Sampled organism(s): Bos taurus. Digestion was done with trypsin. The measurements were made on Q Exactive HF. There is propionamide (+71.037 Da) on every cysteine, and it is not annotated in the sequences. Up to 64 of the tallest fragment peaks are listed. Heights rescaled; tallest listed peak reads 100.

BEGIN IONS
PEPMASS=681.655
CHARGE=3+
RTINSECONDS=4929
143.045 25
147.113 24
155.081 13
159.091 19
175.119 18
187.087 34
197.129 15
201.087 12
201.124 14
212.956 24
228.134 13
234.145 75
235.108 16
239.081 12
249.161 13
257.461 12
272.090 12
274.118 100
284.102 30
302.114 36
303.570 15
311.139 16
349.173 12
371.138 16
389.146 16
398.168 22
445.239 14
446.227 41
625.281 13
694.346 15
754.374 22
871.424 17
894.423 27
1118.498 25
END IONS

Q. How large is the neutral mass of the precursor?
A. 2041.943 Da, from (m/z − 1.00728) × 3.

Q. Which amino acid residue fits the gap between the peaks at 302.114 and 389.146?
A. Observed difference: 87.032. Matching residue: serine (S). Residue mass: 87.032.

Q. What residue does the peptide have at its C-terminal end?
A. K, that is, lysine.

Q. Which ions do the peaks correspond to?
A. {"y1 +K": 147.11, "y2 +S": 234.15, "y3 +N[+0.9840]": 349.17, "y4 +P": 446.23, "y6 +FT": 694.35, "y8 +AE": 894.42, "y10 +SH": 1118.50, "y13(2+) +YLL": 754.37, "y15(2+) +SF": 871.42, "b2 +DW": 302.11, "b3 +S": 389.15, "b2-18": 284.10, "b3-18": 371.14, "a2": 274.12, "int(AE)": 201.09, "int(LS)": 201.12, "int(SF)": 235.11, "int(FY)": 311.14, "imm(W)": 159.09}

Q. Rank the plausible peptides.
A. DWSFYLLSHAEFTPN[+0.9840]SK, 99%

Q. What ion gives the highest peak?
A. Ion a2 is the peak at m/z 274.118: the first 2 residues (DW), charge 1+, minus CO.

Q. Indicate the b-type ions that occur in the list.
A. b2 and b3.

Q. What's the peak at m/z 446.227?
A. Assignment for m/z 446.227: y4, i.e. the last 4 residues (PNSK), charge 1+.